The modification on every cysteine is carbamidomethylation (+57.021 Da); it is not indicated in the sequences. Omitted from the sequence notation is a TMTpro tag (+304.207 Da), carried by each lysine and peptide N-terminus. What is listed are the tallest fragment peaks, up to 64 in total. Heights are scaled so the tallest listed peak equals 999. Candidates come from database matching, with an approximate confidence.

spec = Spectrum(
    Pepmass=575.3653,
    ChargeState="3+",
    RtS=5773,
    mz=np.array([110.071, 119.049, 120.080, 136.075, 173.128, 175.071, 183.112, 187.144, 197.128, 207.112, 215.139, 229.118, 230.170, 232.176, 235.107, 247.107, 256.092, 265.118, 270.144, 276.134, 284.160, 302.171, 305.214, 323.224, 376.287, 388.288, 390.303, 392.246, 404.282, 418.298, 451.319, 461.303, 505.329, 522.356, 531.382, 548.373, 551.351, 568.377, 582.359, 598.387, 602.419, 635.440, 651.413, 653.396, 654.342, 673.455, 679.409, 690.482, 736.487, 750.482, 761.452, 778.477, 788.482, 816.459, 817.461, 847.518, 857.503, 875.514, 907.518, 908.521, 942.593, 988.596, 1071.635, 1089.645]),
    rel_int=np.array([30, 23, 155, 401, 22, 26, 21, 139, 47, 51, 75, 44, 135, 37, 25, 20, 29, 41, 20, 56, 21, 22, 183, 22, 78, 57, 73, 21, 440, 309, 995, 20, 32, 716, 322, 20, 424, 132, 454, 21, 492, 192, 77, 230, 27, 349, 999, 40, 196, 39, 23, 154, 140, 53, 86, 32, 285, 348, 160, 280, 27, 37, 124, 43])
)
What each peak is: 187.144 IT-CO internal | 197.128 IT-H2O internal | 215.139 IT internal | 284.160 SIT-H2O internal | 302.171 SIT internal | 305.214 cleaved tag | 390.303 a1 | 418.298 b1 | 451.319 y1 | 505.329 y2-NH3 | 522.356 y2 | 531.382 b2 | 602.419 b3 | 635.440 y3 | 673.455 b4 | 736.487 y4 | 788.482 b5 | 847.518 a6 | 857.503 b6-H2O | 875.514 b6 | 988.596 b7 | 1071.635 b8-H2O | 1089.645 b8
Putative IDs:
1. IIAAN(deam)SITLAK (firm, 99%)
Modified residues: deamidation on N5; Theoretical neutral mass: 1723.0741 Da; Intensity explained: 51%; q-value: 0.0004; Organism: Mus musculus; Measured neutral mass: 1723.074 Da; Order not shown by the fragments: none

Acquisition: Derived from Mus musculus. The digesting enzyme was trypsin. These spectra were measured on Orbitrap Fusion Lumos.